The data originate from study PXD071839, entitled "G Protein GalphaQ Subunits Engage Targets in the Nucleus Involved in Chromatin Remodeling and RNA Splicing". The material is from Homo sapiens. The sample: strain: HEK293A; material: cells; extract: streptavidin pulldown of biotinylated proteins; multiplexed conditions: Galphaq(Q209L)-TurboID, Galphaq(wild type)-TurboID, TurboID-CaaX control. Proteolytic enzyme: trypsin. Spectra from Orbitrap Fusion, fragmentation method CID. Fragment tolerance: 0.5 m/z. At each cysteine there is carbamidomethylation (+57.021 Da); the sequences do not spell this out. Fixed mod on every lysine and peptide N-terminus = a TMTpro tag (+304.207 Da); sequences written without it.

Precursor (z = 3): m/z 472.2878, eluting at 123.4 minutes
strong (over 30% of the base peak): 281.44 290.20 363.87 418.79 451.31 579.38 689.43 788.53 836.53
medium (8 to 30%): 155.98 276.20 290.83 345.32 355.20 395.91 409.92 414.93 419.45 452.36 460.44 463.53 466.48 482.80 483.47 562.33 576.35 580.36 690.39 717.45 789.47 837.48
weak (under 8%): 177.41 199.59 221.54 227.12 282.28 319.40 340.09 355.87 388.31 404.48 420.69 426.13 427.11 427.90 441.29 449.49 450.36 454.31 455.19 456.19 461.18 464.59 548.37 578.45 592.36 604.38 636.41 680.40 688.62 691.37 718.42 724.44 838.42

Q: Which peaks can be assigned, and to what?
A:
- y1, 451.31
- b4, 689.43
- y2++, 290.20
- b5++, 418.79
- y2, 579.38
- b5, 836.53
- y3++, 363.87
- b4 isotope, 690.39
- y1 isotope, 452.36
- b5 isotope, 837.48
- b6++, 482.80
- y2 isotope, 580.36
- parent-H2O+++, 466.48
- b5-H2O++, 409.92
- y2-NH3, 562.33
- b4++, 345.32
- b3, 576.35
- b2, 461.18
- b1, 404.48
- a3, 548.37

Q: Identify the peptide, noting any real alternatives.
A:
1. VGDLFQK (high)

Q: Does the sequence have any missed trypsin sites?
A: None present.

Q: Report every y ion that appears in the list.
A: y1, y2 and y3.

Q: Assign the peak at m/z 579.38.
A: At m/z 579.38: y2, corresponding to the last 2 residues (QK), charge 1+.

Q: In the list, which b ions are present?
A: b1, b2, b3, b4, b5 and b6.